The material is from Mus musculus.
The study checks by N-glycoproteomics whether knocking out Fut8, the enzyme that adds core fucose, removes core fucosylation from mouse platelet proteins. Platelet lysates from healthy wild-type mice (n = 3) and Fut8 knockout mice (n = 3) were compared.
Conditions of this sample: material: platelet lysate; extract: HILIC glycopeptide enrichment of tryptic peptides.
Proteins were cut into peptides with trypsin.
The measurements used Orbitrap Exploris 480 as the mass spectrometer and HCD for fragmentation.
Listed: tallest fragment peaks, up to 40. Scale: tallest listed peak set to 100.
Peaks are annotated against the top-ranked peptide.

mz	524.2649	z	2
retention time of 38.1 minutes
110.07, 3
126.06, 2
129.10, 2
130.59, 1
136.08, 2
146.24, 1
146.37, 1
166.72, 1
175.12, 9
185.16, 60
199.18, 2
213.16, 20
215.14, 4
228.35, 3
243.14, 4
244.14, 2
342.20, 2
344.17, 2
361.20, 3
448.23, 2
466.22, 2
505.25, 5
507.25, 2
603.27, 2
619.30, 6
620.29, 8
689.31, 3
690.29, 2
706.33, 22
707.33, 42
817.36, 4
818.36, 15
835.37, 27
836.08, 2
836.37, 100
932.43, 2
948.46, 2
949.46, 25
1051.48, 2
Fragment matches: 175.12 -> y1 | 361.20 -> y2 | 448.23 -> y3 | 505.25 -> y4 | 619.30 -> y5 | 706.33 -> y6 | 835.37 -> y7 | 948.46 -> y8 | 213.16 -> b2 | 342.20 -> b3 | 344.17 -> y2-NH3 | 817.36 -> y7-H2O | 466.22 -> y8-NH3++ | 185.16 -> a2 | 215.14 -> internal LE-CO | 243.14 -> internal LE
Possible identities: {"VLESNGSWR": "confident"}
Modifications: none | Formula: C45H70N14O15 | Calculated monoisotopic mass: 1046.5145 Da | Error: +0.7 ppm | Explained intensity: 44% | Bond coverage: 8 of 8 | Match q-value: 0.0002 | Source protein: Synaptotagmin-like protein 4 (Sytl4, Q9R0Q1) | Position in protein: 93-101 | Taxon: Mus musculus | Order not fixed by the main ion series: none